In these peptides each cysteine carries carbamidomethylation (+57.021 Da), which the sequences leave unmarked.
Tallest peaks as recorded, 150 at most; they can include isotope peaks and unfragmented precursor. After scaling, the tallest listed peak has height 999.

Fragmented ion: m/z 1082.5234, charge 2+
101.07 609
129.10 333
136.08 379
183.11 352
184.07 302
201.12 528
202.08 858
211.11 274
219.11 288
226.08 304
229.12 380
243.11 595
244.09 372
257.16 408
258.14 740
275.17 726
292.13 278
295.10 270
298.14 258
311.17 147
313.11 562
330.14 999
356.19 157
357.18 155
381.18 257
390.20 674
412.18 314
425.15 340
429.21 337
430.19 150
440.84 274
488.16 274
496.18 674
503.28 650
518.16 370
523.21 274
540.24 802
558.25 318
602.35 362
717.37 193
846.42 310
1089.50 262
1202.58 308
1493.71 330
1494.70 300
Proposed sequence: EVSNQIAGYLNEEDVLDQK 0.99
Monoisotopic mass: 2163.0332 Da; Mass error: -0.4 ppm; Backbone bonds with an ion: 12 of 18; Organism: Rattus norvegicus; Neutral mass: 2163.032 Da; Residues the ladder does not order: E1-V2, S3-N4, A7-Y9, N11-E12, Q18-K19
Annotated peaks: 330.14: internal SNQ | 202.08: internal SN | 540.24: b5-H2O | 258.14: y2-NH3 | 275.17: y2 | 390.20: y3 | 503.28: y4 | 101.07: immonium Q | 243.11: internal NQ | 201.12: a2 | 257.16: y2-H2O | 229.12: b2 | 136.08: immonium Y | 244.09: internal NE | 602.35: y5 | 429.21: internal VSNQ | 129.10: y1-H2O | 1493.71: y13 | 558.25: b5 | 412.18: b4-H2O | 846.42: y7 | 1202.58: y10 | 226.08: internal NE-H2O | 184.07: internal SN-H2O | 292.13: internal AGY | 488.16: internal NEED | 211.11: b2-H2O | 1089.50: y9 | 298.14: b3-H2O | 717.37: y6 | 356.19: internal NQI | 357.18: internal LNE | 430.19: b4

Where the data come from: Material from Rattus norvegicus was analysed. Sample conditions: method: nanoLC-MS/MS, data-dependent acquisition, label-free. Proteolysis was carried out with trypsin.